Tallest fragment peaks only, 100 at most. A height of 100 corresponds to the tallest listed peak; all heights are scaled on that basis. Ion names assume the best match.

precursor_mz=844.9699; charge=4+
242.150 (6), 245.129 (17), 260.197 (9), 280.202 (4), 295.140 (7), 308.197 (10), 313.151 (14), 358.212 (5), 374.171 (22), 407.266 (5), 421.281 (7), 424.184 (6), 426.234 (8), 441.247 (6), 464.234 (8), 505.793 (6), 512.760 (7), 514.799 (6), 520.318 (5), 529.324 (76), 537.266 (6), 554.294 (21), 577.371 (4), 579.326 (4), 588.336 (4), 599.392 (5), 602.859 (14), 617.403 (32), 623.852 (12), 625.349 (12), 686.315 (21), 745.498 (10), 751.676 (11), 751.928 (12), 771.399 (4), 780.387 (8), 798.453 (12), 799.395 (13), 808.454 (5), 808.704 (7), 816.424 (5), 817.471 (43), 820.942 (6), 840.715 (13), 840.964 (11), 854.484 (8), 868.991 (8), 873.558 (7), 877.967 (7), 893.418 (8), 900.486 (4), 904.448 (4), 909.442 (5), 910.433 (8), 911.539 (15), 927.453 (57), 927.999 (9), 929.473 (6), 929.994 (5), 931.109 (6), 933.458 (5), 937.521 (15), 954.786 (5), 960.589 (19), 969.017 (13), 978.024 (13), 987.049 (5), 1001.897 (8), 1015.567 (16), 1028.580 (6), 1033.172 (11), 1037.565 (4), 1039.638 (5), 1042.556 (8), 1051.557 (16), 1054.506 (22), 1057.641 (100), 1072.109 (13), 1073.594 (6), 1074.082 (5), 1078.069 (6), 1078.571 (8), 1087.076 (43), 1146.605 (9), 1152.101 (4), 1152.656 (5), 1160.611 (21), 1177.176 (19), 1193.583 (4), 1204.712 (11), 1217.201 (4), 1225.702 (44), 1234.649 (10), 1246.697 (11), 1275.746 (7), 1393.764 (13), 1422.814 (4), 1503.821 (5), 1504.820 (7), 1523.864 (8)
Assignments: y2+ (260.197); y3+ (407.266); y5+ (617.403); y6+ (745.498); y7+ (873.558); y8+ (960.589); y9+ (1057.641); y9++ (529.324); y10+ (1204.712); y10++ (602.859); y11+ (1275.746); y12+ (1422.814); y13+ (1523.864); y15++ (868.991); y16++ (937.521); y16+++ (625.349); y17++ (987.049); y18++ (1015.567); y19++ (1072.109); y21++ (1177.176); y22++ (1225.702); y22+++ (817.471); y27+++ (1001.897); y27++++ (751.676); b2+ (245.129); b3+ (374.171); b6+ (686.315); b7+ (799.395); b8+ (927.453); b11+ (1234.649); b14+ (1503.821); b15++ (820.942); b16++ (877.967); b18++ (978.024); b19++ (1051.557); b20++ (1087.076); b21++ (1160.611); y9-H2O+ (1039.638); y9-H2O++ (520.318); b8-H2O+ (909.442); b8-NH3+ (910.433); b18-H2O++ (969.017); b19-H2O++ (1042.556); b20-H2O++ (1078.069); b20-NH3++ (1078.571); b21-NH3++ (1152.101); a7+ (771.399); precursor-NH3++++ (840.715); internal QL (242.150); internal PSQ-H2O (295.140); internal PPI (308.197); internal PSQ (313.151); internal PLF (358.212); internal PPIL (421.281); internal PSQL (426.234); internal PSQK (441.247); internal PSQLQ (554.294); internal PPILGV (577.371); y27++++ isotope (751.928); precursor-NH3++++ isotope (840.964); b14+ isotope (1504.820)
Plausible peptides:
  FPEPSQLQPPILGVHNVTFAFPSQKPLFIK: 90%
  PFEPSQLQPPILGVHNVTFAFPSQKPLFIK: 10%
PTMs: none; Chemical formula: C163H246N38O40; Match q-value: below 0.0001; Observed mass: 3375.850 Da; Order not fixed by the main ion series: F1-P2, P4-Q6, P10-I11, P26-L27, I29-K30

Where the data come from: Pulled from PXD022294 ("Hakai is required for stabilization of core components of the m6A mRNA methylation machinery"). Species: Drosophila melanogaster. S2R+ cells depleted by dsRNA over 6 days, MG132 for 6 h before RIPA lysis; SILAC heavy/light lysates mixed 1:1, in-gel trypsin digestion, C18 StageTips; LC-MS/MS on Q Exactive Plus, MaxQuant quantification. Recorded for this sample: strain: S2R+; material: cells; genotype: control knockdown (lacZ dsRNA). Proteolysis: trypsin. Run on Q Exactive Plus, fragmented with HCD.